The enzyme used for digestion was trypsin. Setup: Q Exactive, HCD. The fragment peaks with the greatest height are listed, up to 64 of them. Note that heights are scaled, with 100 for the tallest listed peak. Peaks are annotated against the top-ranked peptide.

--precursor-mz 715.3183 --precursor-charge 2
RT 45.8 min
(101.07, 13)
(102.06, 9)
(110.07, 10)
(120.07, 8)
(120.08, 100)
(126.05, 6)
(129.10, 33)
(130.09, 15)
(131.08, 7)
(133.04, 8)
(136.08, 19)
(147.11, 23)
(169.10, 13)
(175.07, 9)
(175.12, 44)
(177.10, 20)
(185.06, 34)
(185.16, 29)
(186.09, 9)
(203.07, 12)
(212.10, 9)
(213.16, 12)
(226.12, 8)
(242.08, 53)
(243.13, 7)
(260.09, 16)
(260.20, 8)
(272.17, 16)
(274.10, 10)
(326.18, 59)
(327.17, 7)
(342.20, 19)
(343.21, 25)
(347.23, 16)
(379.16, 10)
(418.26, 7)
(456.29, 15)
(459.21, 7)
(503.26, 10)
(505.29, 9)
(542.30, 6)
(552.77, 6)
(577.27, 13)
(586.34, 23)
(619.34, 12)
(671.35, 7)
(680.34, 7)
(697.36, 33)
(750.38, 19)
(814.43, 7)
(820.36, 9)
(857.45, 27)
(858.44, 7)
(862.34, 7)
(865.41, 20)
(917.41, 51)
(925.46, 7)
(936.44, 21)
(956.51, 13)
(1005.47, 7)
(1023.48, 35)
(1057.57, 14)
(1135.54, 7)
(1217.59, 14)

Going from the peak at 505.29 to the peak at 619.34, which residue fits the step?
Here the gap is 114.05, a match for asparagine (N) with its residue mass of 114.04.

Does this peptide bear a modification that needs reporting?
None.

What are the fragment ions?
y1: 147.11
y3: 347.23
y4: 418.26
y5: 505.29
y6: 619.34
y7: 750.38
y8: 865.41
y9: 936.44
y10: 1023.48
b2: 203.07
b3: 260.09
y1-H2O: 129.10
y1-NH3: 130.09
y10-H2O: 1005.47
b2-H2O: 185.06
b3-H2O: 242.08
a2: 175.07
internal-SAD: 274.10
internal-SGFS: 379.16
Imm-F: 120.08

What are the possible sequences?
DSGFSADMNSATVK
Confidence: confident

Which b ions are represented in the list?
b2 and b3.